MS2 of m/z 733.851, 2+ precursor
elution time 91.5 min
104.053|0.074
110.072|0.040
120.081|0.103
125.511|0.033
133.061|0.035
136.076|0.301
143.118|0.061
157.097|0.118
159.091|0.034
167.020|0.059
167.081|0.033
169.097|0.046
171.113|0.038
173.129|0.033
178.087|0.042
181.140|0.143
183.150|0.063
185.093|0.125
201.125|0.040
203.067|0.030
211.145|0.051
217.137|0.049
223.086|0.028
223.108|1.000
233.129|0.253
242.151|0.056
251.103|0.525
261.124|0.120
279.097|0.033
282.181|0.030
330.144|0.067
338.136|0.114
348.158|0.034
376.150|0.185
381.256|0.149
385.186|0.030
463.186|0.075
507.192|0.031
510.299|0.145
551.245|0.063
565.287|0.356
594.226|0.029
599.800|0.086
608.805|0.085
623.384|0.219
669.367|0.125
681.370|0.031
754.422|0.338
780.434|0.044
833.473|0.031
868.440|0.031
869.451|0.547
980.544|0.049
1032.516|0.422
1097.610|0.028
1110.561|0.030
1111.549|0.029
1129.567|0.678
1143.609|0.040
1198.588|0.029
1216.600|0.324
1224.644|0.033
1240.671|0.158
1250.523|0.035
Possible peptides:
#1 SYSPYDMLESIR[Label:13C(6)], probability 99%
Modified residues: a heavy SILAC label on R12
Molecular formula: C58[13C]6H97N15O22S
Intensity explained: 81%
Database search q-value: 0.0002
Observed mass: 1465.687 Da
Order taken from the database: S1-Y2, S10-I11
Interpreted peaks: 104.05 (imm. M), 136.08 (imm. Y), 157.10 (SP-28 internal), 167.08 (SP-18 internal), 173.13 (SI-28 internal), 181.14 (y1), 185.09 (SP internal), 201.13 (SI internal), 223.11 (a2), 233.13 (PY-28 internal), 251.10 (b2), 261.12 (PY internal), 279.10 (YD internal), 330.14 (YSP-18 internal), 338.14 (b3), 348.16 (YSP internal), 376.15 (PYD internal), 381.26 (y3), 463.19 (SPYD internal), 507.19 (PYDM internal), 510.30 (y4), 565.29 (y9^2), 599.80 (y10-18^2), 608.81 (y10^2), 623.38 (y5), 754.42 (y6), 869.45 (y7), 1032.52 (y8), 1111.55 (y9-18), 1129.57 (y9), 1198.59 (y10-18), 1216.60 (y10)

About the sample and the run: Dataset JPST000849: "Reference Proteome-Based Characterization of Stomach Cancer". The sample analysed here came from Homo sapiens. Gastric cancer cell lysates mixed with a heavy SILAC-labelled reference proteome, digested, peptides fractionated, and fractions analysed by LC-MS/MS on a Q Exactive. Sample details: strain: SNU-1; material: cells; health: stomach cancer; fraction: fraction 7. The digestion used trypsin. Instrument: Q Exactive, HCD.